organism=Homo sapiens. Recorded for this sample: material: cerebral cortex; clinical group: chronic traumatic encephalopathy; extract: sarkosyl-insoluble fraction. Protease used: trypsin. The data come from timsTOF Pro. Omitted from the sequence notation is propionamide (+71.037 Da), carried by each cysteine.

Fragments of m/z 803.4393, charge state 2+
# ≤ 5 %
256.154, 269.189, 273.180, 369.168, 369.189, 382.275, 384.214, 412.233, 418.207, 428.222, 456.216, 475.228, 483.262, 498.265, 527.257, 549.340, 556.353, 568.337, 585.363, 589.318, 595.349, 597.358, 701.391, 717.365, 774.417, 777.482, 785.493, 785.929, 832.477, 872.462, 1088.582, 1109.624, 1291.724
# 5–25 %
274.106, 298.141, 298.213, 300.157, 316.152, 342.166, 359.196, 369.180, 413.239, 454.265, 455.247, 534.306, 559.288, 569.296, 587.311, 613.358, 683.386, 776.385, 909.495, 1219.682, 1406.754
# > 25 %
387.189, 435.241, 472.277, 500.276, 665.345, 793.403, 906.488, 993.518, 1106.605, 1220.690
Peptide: LSDALISLQMVYPR
Match confidence: firm
Mods: none; Formula: C72H120N18O21S; Calculated mass: 1604.8596 Da; Backbone bonds with an ion: 9 of 13
Peak labels:
435.241  y_3
534.306  y_4
665.345  y_5
793.403  y_6
906.488  y_7
993.518  y_8
1106.605  y_9
1219.682  y_10
316.152  b_3
387.189  b_4
500.276  b_5
613.358  b_6
418.207  y_3-NH3
776.385  y_6-NH3
1088.582  y_9-H2O
298.141  b_3-H2O
369.180  b_4-H2O
595.349  b_6-H2O
359.196  a_4
472.277  a_5
585.363  a_6
274.106  internal SDA
298.213  internal ALI
300.157  internal DAL
413.239  internal DALI
1220.690  y_10 iso1